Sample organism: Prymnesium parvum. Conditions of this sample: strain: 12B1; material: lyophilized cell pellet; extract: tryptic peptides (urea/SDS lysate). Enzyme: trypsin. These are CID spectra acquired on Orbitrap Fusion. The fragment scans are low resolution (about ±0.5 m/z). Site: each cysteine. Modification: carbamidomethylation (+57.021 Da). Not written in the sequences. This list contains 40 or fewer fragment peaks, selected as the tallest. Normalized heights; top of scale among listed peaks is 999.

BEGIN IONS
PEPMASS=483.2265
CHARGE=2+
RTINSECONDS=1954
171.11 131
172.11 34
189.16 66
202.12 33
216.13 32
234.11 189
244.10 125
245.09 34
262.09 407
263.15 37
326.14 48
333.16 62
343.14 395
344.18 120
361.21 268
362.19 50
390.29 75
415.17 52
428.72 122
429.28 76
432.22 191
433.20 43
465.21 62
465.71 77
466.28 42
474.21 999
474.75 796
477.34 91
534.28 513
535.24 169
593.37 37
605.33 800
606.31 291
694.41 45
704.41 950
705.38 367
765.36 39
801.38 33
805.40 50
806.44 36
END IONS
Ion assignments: 234.11 -> a2, 244.10 -> b2-H2O, 262.09 -> b2, 343.14 -> b3-H2O, 361.21 -> b3, 362.19 -> b3 isotope, 390.29 -> y3, 432.22 -> b4, 433.20 -> b4 isotope, 474.21 -> precursor-H2O++, 477.34 -> y4, 534.28 -> y5, 535.24 -> y5 isotope, 605.33 -> y6, 606.31 -> y6 isotope, 704.41 -> y7, 705.38 -> y7 isotope, 801.38 -> b8-H2O, 805.40 -> y8
Best candidate: CTVAGSGWK
Conf.: 0.99
Modifications: only the fixed ones | Formula: C41H64N12O13S | Mass error: -5.4 ppm | Explained intensity: 75% | Bonds covered: 6 of 8 | Protein match: Uncharacterized protein (AB1Y20_000961, A0AB34KAM7) | Residues: 11-19 | Organism: Prymnesium parvum | Observed mass: 964.438 Da | Residues whose order the peaks leave open: G7-K9